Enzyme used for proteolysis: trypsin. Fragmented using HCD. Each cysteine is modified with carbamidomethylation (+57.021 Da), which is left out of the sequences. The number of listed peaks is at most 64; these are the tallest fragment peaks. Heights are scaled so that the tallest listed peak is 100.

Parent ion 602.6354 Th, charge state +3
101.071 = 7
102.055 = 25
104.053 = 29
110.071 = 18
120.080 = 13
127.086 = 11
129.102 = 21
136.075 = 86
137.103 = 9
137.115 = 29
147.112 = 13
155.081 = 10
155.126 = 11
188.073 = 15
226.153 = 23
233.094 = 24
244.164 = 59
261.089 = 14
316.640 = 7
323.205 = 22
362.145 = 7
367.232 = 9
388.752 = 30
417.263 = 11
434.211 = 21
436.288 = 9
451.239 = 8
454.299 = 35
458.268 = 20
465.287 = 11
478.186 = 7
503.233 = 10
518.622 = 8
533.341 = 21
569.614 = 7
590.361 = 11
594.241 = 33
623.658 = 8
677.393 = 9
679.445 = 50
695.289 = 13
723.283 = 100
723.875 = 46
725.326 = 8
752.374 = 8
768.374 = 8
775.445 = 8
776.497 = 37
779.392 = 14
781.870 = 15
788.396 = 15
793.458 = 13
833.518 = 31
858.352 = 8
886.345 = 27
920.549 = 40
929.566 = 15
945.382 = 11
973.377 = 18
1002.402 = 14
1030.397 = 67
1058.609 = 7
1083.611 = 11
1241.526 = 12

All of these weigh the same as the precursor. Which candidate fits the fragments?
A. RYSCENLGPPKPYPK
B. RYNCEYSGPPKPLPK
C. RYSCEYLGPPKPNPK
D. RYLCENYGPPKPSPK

Candidate B. Matched b and y ions stand at 3 for A, 19 for B, 3 for C and 3 for D.

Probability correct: 99%
Assignments: 102.055 (immonium E); 127.086 (internal-GP-CO); 129.102 (y1-H2O); 136.075 (immonium Y); 147.112 (y1); 155.081 (internal-GP); 226.153 (y2-H2O); 244.164 (y2); 323.205 (internal-PPK); 362.145 (b5 2+); 388.752 (y7 2+); 417.263 (y8 2+); 434.211 (b3); 436.288 (y4-H2O); 454.299 (y4); 478.186 (b7-H2O 2+); 533.341 (internal-PPKPL); 594.241 (b4); 679.445 (y6); 695.289 (a5); 723.283 (b5); 725.326 (b12 2+); 776.497 (y7); 781.870 (b13 2+); 833.518 (y8); 858.352 (a6); 886.345 (b6); 920.549 (y9); 945.382 (a7); 973.377 (b7); 1002.402 (a8); 1030.397 (b8); 1083.611 (y10)